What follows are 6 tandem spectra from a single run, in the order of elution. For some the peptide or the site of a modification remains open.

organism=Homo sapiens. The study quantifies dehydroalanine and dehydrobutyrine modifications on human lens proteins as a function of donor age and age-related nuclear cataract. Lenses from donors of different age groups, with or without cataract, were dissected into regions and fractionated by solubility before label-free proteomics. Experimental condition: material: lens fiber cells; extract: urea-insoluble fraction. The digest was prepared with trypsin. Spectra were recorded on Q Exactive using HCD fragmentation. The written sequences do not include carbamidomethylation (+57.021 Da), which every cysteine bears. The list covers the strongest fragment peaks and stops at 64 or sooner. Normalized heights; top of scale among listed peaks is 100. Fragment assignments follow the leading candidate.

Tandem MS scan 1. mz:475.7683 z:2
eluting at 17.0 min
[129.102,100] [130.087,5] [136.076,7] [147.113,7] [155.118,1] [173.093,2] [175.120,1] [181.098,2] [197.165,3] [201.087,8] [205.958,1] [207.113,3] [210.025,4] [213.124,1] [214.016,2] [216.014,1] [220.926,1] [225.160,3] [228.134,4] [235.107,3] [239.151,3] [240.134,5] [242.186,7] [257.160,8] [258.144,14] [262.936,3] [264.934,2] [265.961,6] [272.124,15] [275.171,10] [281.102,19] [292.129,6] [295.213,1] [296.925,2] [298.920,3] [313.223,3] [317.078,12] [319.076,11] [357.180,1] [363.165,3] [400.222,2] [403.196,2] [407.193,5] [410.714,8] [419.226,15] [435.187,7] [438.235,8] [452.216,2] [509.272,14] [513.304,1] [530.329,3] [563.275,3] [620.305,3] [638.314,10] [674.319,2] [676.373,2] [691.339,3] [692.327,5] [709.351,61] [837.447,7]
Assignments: {"y1 +K": 147.11, "y2 +Q": 275.17, "y3 +Y": 438.24, "y4 +A": 509.27, "y5 +E": 638.31, "y6 +A": 709.35, "y7 +K": 837.45, "y7^2": 419.23, "b2 +LK": 242.19, "b3 +A": 313.22, "b5 +EA": 513.30, "b6 +Y": 676.37, "y1-18": 129.10, "y1-17": 130.09, "y2-18": 257.16, "y2-17": 258.14, "y5-18": 620.31, "y6-18": 691.34, "y6-17": 692.33, "y7-17^2": 410.71, "b2-17": 225.16, "b3-18": 295.21, "b4-17^2": 213.12, "AE-28 internal": 173.09, "AE internal": 201.09, "AY-28 internal": 207.11, "AY internal": 235.11, "AEA internal": 272.12, "YQ internal": 292.13, "AYQ internal": 363.17, "KAEA internal": 400.22, "AEAY internal": 435.19, "Y immonium": 136.08}
Match: LKAEAYQK (high)
Formula: C43H71N11O13; Share of listed intensity explained: 77%; Organism: Homo sapiens

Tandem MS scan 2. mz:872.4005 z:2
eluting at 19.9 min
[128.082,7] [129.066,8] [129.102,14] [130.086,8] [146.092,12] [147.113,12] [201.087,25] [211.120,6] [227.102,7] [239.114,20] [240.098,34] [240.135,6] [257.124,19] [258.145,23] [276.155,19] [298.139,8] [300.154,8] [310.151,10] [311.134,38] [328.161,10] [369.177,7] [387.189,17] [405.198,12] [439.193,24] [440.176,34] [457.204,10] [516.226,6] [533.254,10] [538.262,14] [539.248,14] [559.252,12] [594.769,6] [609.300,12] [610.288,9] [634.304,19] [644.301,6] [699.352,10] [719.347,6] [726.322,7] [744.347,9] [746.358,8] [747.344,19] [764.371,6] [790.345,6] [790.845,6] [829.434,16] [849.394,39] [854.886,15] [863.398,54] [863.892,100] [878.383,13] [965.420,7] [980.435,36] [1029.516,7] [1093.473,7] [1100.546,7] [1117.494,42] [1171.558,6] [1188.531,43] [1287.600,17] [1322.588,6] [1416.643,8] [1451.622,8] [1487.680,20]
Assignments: {"y1 +K": 147.11, "y2 +E": 276.16, "y3 +E": 405.20, "y4 +Q": 533.25, "y5 +T": 634.30, "y7 +SQ": 849.39, "y8 +M": 980.44, "y9 +H": 1117.49, "y9^2": 559.25, "y10 +A": 1188.53, "y10^2": 594.77, "y11 +V": 1287.60, "y11^2": 644.30, "y12 +E": 1416.64, "y13 +A": 1487.68, "y13^2": 744.35, "b2 +QQ": 257.12, "b3 +A": 328.16, "b4 +E": 457.20, "b7 +VAH": 764.37, "y1-18": 129.10, "y1-17": 130.09, "y2-18": 258.15, "y3-18": 387.19, "y4-17": 516.23, "b2-18": 239.11, "b2-17": 240.10, "b3-18": 310.15, "b3-17": 311.13, "b4-18": 439.19, "b4-17": 440.18, "b5-18": 538.26, "b5-17": 539.25, "b6-18": 609.30, "b6-17": 610.29, "b7-18": 746.36, "b7-17": 747.34, "b8-17": 878.38, "b9-17": 965.42, "b10-17": 1093.47, "b12-17": 1322.59, "b13-17": 1451.62, "b14-18^2": 790.35, "p-18^2": 863.40, "p-17^2": 863.89, "AE internal": 201.09, "AEV internal": 300.15, "b14-18^2 isotope": 790.85}
Match: QQAEVAHMSQTQEEK (high)
Formula: C70H114N22O28S; Share of listed intensity explained: 87%; Organism: Homo sapiens

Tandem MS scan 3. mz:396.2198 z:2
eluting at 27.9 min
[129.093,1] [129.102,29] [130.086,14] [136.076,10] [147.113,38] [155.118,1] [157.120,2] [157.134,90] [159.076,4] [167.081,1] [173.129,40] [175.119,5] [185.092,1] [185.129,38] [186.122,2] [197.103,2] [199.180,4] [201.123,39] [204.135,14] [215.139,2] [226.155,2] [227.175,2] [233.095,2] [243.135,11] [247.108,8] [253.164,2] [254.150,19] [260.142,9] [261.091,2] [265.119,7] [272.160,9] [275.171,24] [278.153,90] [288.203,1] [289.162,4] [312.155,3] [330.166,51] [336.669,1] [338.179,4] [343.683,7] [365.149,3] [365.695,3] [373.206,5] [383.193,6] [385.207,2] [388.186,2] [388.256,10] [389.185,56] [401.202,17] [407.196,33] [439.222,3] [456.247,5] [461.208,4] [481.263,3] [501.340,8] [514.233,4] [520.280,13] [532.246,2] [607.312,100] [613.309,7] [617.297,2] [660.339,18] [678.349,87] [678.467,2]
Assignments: {"y1 +K": 147.11, "y2 +M": 278.15, "y3 +E": 407.20, "y4 +I": 520.28, "y5 +S": 607.31, "y6 +A": 678.35, "b2 +LA": 185.13, "b3 +S": 272.16, "y1-18": 129.10, "y1-17": 130.09, "y2-18": 260.14, "y3-18": 389.19, "y6-18": 660.34, "b3-18": 254.15, "a2": 157.13, "AS internal": 159.08, "SI-28 internal": 173.13, "SI internal": 201.12, "IE-28 internal": 215.14, "EM-28 internal": 233.10, "IE internal": 243.14, "EM internal": 261.09, "SIE-18 internal": 312.16, "SIE internal": 330.17, "ASIE internal": 401.20, "SIEM internal": 461.21}
Match: LASIEMK (high)
Formula: C34H62N8O11S; Share of listed intensity explained: 83%; Organism: Homo sapiens

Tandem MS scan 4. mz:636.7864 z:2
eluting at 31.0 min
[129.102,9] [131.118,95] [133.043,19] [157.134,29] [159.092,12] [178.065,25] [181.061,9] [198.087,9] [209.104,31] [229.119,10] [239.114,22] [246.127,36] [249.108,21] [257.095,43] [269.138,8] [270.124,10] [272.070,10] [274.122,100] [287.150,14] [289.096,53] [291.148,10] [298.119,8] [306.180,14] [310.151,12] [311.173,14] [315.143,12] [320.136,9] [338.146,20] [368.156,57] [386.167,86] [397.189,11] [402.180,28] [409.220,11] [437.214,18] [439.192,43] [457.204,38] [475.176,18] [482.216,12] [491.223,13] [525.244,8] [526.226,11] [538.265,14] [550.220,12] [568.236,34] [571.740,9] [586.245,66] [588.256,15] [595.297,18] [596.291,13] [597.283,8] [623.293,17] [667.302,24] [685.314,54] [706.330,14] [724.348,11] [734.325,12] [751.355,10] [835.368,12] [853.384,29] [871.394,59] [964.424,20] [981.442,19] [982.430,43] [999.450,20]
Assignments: {"y2 +TE": 249.11, "y3 +H": 386.17, "y4 +A": 457.20, "y5 +E": 586.25, "y6 +V": 685.31, "y7 +W": 871.39, "y8 +Q": 999.45, "b2 +LC": 274.12, "b3 +Q": 402.18, "b4 +W": 588.26, "y3-18": 368.16, "y4-18": 439.19, "y5-18": 568.24, "y6-18": 667.30, "y7-18": 853.38, "y8-18": 981.44, "y8-17": 982.43, "y8-18^2": 491.22, "a2": 246.13, "AH internal": 209.10, "VE internal": 229.12, "HT internal": 239.11, "QW-28 internal": 287.15, "CQ internal": 289.10, "AHT internal": 310.15, "QW internal": 315.14, "EAH-18 internal": 320.14, "EAH internal": 338.15, "VEAH internal": 437.21, "CQW internal": 475.18, "C(cam) immonium": 133.04, "W immonium": 159.09}
Match: LCQWVEAHTE (high)
Formula: C55H81N15O18S; Share of listed intensity explained: 67%; Organism: Homo sapiens

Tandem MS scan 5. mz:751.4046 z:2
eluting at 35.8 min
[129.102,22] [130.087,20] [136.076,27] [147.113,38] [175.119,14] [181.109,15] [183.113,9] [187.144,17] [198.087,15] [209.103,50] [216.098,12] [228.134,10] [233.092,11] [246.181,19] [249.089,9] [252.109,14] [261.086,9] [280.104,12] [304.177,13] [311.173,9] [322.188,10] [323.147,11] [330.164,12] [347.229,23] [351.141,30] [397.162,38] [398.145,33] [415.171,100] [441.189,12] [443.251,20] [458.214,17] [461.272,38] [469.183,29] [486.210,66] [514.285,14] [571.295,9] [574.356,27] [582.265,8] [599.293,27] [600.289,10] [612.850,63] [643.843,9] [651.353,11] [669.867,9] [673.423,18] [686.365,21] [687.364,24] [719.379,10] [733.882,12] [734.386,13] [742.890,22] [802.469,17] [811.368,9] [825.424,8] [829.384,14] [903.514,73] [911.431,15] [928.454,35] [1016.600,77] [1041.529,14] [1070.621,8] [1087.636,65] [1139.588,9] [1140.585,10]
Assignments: {"y1 +K": 147.11, "y2 +V": 246.18, "y3 +T": 347.23, "y4 +N": 461.27, "y5 +I": 574.36, "y6 +V": 673.42, "y7 +E": 802.47, "y8 +T": 903.51, "y9 +I": 1016.60, "y10 +A": 1087.64, "y11^2 +H": 612.85, "y12^2 +N": 669.87, "b3 +YNH": 415.17, "b4 +A": 486.21, "b5 +I": 599.29, "b7 +TE": 829.38, "b8 +V": 928.45, "b9 +I": 1041.53, "y1-18": 129.10, "y1-17": 130.09, "y8-18^2": 443.25, "b2-17": 261.09, "b3-18": 397.16, "b3-17": 398.15, "b4-17": 469.18, "b5-17": 582.27, "b7-18": 811.37, "b8-17": 911.43, "a4": 458.21, "a5": 571.30, "p-17^2": 742.89, "HA-28 internal": 181.11, "NT-18 internal": 198.09, "HA internal": 209.10, "NT internal": 216.10, "IN internal": 228.13, "NH internal": 252.11, "HAI internal": 322.19, "NHA internal": 323.15, "TEV internal": 330.16, "Y immonium": 136.08}
Match: YNHAITEVINTVK (high)
Formula: C67H108N18O21; Share of listed intensity explained: 80%; Organism: Homo sapiens

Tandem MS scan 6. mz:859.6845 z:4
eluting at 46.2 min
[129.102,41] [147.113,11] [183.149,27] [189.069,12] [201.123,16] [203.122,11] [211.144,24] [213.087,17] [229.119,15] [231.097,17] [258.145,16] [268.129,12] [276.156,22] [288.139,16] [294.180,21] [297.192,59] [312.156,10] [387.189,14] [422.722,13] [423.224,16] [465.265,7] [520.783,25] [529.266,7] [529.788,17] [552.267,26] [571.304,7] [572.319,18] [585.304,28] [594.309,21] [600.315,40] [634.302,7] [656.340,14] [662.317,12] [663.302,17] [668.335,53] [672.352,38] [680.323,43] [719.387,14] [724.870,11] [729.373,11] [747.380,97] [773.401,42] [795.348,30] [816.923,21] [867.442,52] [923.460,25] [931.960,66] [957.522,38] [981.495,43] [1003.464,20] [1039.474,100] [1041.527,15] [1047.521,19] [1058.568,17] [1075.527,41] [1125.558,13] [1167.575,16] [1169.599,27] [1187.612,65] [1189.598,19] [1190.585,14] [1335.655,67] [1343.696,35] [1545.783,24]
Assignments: no assignments
Match: no reliable match